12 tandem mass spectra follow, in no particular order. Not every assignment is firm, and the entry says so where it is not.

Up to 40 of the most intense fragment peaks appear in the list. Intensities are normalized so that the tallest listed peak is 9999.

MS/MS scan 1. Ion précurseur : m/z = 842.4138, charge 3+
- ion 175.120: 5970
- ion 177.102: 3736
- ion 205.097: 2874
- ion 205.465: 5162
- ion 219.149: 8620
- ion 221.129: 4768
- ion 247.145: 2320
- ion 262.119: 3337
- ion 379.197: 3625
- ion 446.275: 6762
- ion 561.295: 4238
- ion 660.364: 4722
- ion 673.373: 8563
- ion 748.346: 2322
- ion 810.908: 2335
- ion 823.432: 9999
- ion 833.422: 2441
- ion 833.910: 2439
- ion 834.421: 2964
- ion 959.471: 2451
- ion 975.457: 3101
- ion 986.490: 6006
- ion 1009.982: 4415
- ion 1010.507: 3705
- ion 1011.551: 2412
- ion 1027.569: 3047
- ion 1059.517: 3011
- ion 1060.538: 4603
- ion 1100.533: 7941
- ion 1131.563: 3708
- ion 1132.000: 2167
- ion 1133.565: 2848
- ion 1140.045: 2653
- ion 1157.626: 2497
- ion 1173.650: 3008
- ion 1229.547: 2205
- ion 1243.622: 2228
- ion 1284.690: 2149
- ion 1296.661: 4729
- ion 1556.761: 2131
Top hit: FVDGLMIH[Carbamidomethyl]SGDPVNYYVDTAVR - unlikely, 15%; FVDGLM[Carbamidomethyl]IHSGDPVNYYVDTAVR - unlikely, 10%; FVD[Carbamidomethyl]GLMIHSGDPVNYYVDTAVR - unlikely, 10%; another sequence or form - likely, 65%
Matched peaks (top candidate): 823.432 y7, 219.149 a2, 1100.533 y9, 446.275 y4, 986.490 y8, 175.120 y1, 1296.661 y11, 660.364 y6, 561.295 y5, 1140.045 y20++, 247.145 b2, 1229.547 b11

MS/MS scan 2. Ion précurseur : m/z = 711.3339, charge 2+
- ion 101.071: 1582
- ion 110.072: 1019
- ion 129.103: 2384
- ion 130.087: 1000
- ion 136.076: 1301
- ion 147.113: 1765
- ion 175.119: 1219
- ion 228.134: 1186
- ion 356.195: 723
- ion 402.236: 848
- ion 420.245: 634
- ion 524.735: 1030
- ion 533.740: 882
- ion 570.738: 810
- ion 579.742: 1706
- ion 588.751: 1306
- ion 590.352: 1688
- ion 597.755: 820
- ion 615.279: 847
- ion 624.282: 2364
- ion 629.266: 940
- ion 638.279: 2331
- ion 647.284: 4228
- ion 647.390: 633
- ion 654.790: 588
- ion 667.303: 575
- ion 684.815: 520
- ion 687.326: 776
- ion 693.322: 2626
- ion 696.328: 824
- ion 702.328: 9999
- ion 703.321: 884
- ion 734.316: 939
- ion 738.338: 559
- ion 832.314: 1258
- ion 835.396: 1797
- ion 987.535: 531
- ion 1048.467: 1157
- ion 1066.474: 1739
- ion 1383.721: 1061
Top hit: LNQPPEDGISSVK + a calcium ion in place of two protons (+37.947 Da) (site open) - probable, 90%
Matched peaks: 702.328 precursor-H2O++, 129.103 y1-H2O, 147.113 y1, 1066.474 y10, 590.352 y6, 101.071 imm Q, 832.314 b7, 228.134 b2, 1048.467 y10-H2O, 524.735 y10-H2O++, 130.087 y1-NH3, 533.740 y10++, 402.236 y4-H2O, 356.195 b3, 420.245 y4, 654.790 y12++

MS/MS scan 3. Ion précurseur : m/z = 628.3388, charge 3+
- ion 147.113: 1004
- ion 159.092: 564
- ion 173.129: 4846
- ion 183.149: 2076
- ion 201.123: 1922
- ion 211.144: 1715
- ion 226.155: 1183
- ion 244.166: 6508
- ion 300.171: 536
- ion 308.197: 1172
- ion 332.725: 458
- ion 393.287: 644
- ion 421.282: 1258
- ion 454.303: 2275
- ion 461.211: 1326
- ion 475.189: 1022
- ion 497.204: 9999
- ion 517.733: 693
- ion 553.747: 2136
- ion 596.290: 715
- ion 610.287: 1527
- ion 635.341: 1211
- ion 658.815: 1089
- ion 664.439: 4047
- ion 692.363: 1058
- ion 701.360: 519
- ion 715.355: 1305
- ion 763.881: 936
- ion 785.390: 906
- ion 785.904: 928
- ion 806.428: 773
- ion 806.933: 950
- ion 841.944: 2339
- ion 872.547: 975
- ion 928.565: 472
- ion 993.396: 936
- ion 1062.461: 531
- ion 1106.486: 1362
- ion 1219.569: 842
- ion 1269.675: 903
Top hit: TVLWNPEDLIPLPIPK with a calcium ion in place of two protons (+37.947 Da) (unlocalised) - probable, 90%
Matched peaks: 244.166 y2, 173.129 a2, 664.439 y6, 841.944 y14++, 454.303 y4, 183.149 internal-IP-CO, 201.123 b2, 211.144 internal-IP, 1106.486 b9, 421.282 internal-IPLP, 635.341 y11++, 226.155 y2-H2O, 308.197 internal-PLP, 692.363 y12++, 147.113 y1, 993.396 b8, 1269.675 y11, 1219.569 b10, 159.092 imm W, 300.171 internal-LW, 332.725 y6++

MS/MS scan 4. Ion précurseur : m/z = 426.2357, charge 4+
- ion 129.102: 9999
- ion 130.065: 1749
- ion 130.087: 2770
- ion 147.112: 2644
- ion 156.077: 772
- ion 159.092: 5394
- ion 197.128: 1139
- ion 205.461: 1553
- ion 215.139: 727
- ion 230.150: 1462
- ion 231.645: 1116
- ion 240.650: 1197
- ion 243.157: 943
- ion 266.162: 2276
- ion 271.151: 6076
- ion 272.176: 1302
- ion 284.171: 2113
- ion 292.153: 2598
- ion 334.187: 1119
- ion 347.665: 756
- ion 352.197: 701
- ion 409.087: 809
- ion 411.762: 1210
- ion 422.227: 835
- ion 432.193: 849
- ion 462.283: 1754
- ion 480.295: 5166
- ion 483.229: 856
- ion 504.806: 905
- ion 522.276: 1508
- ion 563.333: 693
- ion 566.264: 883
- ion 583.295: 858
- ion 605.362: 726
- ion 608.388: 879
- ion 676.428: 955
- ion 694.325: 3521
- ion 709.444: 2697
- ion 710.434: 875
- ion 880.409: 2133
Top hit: RNPDT[Dehydrated]QWITKPVHK - likely, 80%; RNPD[Dehydrated]TQWITKPVHK - unlikely, 10%
Matched peaks (top candidate): 129.102 y1-H2O, 271.151 b2, 159.092 imm W, 480.295 y4, 694.325 b6, 130.087 y1-NH3, 709.444 y6, 147.112 y1, 266.162 y2-H2O, 880.409 b7, 284.171 y2, 462.283 y4-H2O, 230.150 internal-TK, 411.762 y7++, 240.650 y4++, 197.128 internal-PV, 334.187 internal-PVH, 243.157 a2, 504.806 y8++, 566.264 b5, 608.388 y5, 483.229 b4, 432.193 b7-NH3++, 347.665 b6++, 215.139 internal-IT

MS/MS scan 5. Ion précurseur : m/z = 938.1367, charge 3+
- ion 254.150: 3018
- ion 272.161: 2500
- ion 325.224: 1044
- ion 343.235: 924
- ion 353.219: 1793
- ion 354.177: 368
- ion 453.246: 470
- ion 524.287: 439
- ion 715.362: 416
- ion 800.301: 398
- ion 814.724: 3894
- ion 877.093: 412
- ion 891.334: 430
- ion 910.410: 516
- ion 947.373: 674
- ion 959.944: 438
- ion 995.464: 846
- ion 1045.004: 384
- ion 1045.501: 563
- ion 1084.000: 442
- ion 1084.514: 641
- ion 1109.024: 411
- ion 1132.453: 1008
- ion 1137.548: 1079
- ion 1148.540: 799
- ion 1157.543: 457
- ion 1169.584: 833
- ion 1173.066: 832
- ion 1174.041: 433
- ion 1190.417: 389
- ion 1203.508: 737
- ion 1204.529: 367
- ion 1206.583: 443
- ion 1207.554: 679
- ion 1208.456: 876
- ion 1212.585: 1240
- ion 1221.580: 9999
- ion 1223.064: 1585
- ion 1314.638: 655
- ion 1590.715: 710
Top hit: LASVPAGGAVAVSAAPGSAAPAAGSAPAAAEEK plus a potassium ion in place of a proton (+37.956 Da), site not determined - possible, 40%; another sequence or form - possible, 60%
Matched peaks: 1221.580 y29++, 254.150 b3-H2O, 272.161 b3, 353.219 b4-H2O, 1212.585 y29-H2O++, 1137.548 y27++, 995.464 y23++, 1173.066 y28++, 1590.715 y18, 1207.554 y13, 1314.638 y31++, 1045.501 y24++ isotope, 910.410 y21++, 453.246 internal-PAGGAV, 959.944 y22++, 1109.024 y26++, 1045.004 y24++, 354.177 internal-PAGGA

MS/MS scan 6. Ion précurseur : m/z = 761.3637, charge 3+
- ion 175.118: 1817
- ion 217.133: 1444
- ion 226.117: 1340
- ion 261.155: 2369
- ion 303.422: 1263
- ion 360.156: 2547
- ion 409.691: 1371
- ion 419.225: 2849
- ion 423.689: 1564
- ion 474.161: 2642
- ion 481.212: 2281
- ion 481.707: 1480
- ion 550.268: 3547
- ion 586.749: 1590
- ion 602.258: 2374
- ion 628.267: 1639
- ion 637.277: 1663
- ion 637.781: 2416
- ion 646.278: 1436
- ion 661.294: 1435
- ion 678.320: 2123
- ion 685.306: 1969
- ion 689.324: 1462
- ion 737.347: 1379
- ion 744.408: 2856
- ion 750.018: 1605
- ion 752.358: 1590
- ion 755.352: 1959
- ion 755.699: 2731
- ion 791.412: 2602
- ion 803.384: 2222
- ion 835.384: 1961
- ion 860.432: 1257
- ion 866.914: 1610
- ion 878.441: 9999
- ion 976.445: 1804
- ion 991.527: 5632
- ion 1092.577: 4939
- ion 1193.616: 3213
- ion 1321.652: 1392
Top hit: M[Oxidation]QTD[Dehydrated]KPFDQTTISLQMGTNK - possible, 45%; M[Oxidation]QT[Dehydrated]DKPFDQTTISLQMGTNK - unlikely, 30%; M[Oxidation]QTDKPFD[Dehydrated]QTTISLQMGTNK - unlikely, 5%; another sequence or form - unlikely, 20%
Matched peaks (top candidate): 878.441 y8, 991.527 y9, 1092.577 y10, 550.268 y5, 1193.616 y11, 419.225 y4, 755.699 precursor-NH3+++, 474.161 b4, 791.412 y7, 360.156 internal-PFD, 637.781 b11-NH3++, 602.258 b5, 261.155 y2, 481.212 b8++, 678.320 y6, 755.352 precursor-H2O+++, 637.277 b11-H2O++, 866.914 b15++, 586.749 b10-H2O++, 423.689 b7++, 646.278 b11++, 661.294 y6-NH3, 1321.652 y12, 737.347 b13-H2O++, 226.117 internal-D[Dehydrated]K, 860.432 y8-H2O

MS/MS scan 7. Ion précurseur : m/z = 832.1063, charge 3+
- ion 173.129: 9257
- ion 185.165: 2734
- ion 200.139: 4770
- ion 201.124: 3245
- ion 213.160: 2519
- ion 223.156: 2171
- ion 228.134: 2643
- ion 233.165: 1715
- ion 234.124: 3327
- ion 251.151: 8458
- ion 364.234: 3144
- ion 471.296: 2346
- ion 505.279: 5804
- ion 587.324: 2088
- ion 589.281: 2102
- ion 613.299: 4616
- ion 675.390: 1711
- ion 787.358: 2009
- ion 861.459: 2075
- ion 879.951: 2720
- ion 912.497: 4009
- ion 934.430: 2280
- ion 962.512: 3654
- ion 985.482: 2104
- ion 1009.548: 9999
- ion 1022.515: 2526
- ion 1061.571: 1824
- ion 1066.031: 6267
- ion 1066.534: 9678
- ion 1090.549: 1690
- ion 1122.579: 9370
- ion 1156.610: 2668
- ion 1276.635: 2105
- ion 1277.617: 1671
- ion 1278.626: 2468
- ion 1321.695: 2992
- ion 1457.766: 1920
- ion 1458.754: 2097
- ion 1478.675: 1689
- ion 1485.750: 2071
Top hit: LHLSGIDANPNALFPPVEFPAPR with a sodium ion in place of a proton (+21.982 Da); the site is not settled - possible, 40%; another sequence or form - possible, 60%
Matched peaks: 1009.548 y9, 1066.534 y20++ isotope, 1122.579 y21++, 173.129 internal-LS-CO, 251.151 b2, 1066.031 y20++, 505.279 y9++, 613.299 b12++, 912.497 y8, 201.124 internal-LS, 364.234 b3, 1156.610 y10, 1022.515 y19++, 223.156 a2, 985.482 y18-NH3++, 587.324 y5, 1485.750 b14

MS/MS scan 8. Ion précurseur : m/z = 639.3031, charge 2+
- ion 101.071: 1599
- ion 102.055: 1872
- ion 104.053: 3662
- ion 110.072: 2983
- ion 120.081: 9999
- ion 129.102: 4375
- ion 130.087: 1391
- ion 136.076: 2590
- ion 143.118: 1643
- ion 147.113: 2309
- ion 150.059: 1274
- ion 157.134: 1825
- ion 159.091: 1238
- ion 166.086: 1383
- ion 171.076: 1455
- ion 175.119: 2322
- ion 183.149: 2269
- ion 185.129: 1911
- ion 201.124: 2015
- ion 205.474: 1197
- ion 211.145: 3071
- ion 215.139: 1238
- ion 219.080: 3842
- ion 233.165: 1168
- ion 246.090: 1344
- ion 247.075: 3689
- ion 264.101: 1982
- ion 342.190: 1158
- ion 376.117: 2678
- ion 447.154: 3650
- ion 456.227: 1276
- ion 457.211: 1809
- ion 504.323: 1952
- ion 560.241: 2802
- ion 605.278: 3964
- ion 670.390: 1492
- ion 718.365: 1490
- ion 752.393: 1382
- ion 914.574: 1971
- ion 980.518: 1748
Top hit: DMEALLPLMNM - confident, 99%
Calculated mass: 1276.5866 Da
Explained intensity: 36%
Stretches of unproven order: D1-M2, P7-M9
Matched peaks: 605.278 y5, 219.080 a2, 247.075 b2, 104.053 imm M, 447.154 b4, 560.241 b5, 376.117 b3, 264.101 y2, 102.055 imm E, 718.365 y6, 246.090 y2-H2O, 456.227 internal-PLMN, 150.059 y1

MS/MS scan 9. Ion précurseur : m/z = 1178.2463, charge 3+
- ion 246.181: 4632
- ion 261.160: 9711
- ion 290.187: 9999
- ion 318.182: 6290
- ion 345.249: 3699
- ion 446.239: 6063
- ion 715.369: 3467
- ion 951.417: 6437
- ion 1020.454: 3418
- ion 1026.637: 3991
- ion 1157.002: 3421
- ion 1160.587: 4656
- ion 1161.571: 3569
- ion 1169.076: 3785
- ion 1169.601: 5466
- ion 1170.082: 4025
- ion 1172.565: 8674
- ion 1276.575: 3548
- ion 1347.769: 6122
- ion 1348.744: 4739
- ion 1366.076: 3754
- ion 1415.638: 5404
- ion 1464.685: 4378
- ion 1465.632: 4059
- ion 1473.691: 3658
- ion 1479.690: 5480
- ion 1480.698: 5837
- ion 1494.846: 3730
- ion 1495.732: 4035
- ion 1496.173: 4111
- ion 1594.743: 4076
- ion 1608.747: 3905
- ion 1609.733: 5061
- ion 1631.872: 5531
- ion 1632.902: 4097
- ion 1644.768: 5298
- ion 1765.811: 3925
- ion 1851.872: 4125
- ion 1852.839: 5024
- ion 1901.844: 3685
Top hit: LFVGGLNFNTDEQALEDHFSSFGPISEVVVVK with a potassium ion in place of a proton (+37.956 Da); the site is not settled - possible, 40%; another sequence or form - possible, 60%
Matched peaks: 261.160 b2, 1172.565 precursor-NH3+++, 1347.769 y13, 1631.872 y15, 246.181 y2, 1464.685 y26-H2O++, 1594.743 b29++, 1026.637 y10, 1494.846 y14, 345.249 y3, 1901.844 b17, 1473.691 y26++

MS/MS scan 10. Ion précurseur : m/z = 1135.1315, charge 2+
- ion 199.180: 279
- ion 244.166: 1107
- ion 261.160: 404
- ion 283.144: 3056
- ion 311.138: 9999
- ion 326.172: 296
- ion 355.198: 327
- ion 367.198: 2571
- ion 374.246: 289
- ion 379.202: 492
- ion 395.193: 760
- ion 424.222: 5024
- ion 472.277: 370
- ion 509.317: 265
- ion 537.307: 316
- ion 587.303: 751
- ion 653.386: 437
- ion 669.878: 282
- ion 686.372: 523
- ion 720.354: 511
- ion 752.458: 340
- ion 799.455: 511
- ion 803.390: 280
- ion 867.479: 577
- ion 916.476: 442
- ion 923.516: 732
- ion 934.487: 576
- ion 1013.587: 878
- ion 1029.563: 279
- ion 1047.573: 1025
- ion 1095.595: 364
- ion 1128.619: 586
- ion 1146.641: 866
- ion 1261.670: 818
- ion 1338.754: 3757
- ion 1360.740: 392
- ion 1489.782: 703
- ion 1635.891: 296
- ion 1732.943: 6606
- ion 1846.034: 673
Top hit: YFILPD[Dehydrated]SLPLDTLLVDVEPK - likely, 65%; YFILPDS[Dehydrated]LPLDTLLVDVEPK - unlikely, 25%
Matched peaks (top candidate): 311.138 b2, 1732.943 y16, 424.222 b3, 1338.754 y12, 283.144 a2, 244.166 y2, 1013.587 y9, 395.193 internal-LPD[Dehydrated]S, 587.303 y5, 923.516 y17++, 1846.034 y17, 1128.619 y10, 686.372 y6, 799.455 y7, 653.386 internal-PLDTLL, 261.160 internal-FI, 472.277 y4, 355.198 y3-H2O, 537.307 b4, 326.172 internal-PLD, 1635.891 y15, 374.246 internal-FIL, 669.878 y12++

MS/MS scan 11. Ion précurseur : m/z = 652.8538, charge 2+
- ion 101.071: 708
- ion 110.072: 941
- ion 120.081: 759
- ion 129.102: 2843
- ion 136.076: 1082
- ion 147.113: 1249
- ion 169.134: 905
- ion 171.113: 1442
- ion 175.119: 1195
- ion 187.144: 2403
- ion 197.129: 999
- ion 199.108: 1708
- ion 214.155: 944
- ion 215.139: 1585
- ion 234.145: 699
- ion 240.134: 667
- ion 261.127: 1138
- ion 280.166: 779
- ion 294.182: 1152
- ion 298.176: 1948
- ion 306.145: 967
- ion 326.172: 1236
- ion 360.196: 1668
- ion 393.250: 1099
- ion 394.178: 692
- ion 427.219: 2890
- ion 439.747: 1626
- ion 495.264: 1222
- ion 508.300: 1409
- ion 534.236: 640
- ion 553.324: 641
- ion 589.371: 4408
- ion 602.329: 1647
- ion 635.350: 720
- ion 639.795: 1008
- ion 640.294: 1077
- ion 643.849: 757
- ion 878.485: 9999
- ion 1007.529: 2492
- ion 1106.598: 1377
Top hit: TPVEPEVAIH[Carbamidomethyl]R - likely, 70%; another sequence or form - unlikely, 30%
Matched peaks: 878.485 y7, 427.219 b4, 1007.529 y8, 298.176 b3, 199.108 b2, 602.329 y10++, 439.747 y7++, 171.113 a2, 1106.598 y9, 326.172 internal-PVE, 495.264 y8-H2O++, 175.119 y1, 197.129 internal-PV, 110.072 imm H, 169.134 internal-PV-CO, 280.166 b3-H2O, 643.849 precursor-H2O++, 553.324 y4

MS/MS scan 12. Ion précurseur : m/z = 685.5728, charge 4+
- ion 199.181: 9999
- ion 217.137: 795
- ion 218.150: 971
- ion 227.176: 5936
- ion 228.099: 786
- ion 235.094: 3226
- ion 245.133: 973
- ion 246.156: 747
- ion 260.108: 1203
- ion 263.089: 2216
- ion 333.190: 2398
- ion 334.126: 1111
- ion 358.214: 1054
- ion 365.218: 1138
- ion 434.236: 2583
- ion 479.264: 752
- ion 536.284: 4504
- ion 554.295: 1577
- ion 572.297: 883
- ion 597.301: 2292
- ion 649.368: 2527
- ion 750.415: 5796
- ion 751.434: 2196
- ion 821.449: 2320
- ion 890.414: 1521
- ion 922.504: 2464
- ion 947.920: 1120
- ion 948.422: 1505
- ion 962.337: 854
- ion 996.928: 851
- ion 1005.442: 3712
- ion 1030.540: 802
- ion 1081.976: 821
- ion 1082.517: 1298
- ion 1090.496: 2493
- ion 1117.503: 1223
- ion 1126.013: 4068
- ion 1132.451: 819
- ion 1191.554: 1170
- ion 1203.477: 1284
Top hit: LLMM[Oxidation]AGIDDCYTSARGCTATLGNFAK - likely, 80%; LLM[Oxidation]MAGIDDCYTSARGCTATLGNFAK - unlikely, 10%
Matched peaks (top candidate): 199.181 a2, 227.176 b2, 750.415 y7, 536.284 y5, 649.368 y6, 922.504 y9, 821.449 y8, 1082.517 y11, 365.218 y3, 358.214 b3, 245.133 internal-LM, 218.150 y2, 217.137 internal-LM-CO, 479.264 y4

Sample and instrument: Species of origin: Homo sapiens. enzyme=trypsin. Instrument used: Q Exactive HF. Fragmentation used: HCD.